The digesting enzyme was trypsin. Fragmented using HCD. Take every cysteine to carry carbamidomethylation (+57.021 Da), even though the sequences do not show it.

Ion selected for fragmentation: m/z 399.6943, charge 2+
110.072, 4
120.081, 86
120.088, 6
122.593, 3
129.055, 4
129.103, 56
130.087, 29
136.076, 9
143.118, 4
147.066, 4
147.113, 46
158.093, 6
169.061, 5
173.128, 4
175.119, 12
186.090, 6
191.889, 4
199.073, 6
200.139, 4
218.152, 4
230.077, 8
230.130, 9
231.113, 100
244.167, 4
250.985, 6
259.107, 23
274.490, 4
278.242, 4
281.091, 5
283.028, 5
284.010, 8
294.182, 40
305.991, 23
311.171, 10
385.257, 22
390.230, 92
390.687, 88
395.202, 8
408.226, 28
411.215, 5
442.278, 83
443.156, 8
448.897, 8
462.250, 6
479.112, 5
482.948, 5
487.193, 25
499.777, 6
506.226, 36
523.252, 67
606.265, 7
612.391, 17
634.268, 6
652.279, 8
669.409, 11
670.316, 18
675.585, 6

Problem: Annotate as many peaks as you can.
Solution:
ion	m/z
y1	147.113
y2	294.182
y3	408.226
y4	523.252
y5	670.316
b5	652.279
y1-H2O	129.103
y1-NH3	130.087
y4-NH3	506.226
b2-NH3	259.107
b4-H2O	487.193
b5-H2O	634.268
p-H2O^2	390.687
internal-DN	230.077
imm. F	120.081

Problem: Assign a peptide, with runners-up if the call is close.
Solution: QFDNFK - 99%

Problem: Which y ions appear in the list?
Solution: y1, y2, y3, y4 and y5.

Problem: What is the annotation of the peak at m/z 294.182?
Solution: That peak, m/z 294.182, is y2: the last 2 residues (FK), charge 1+.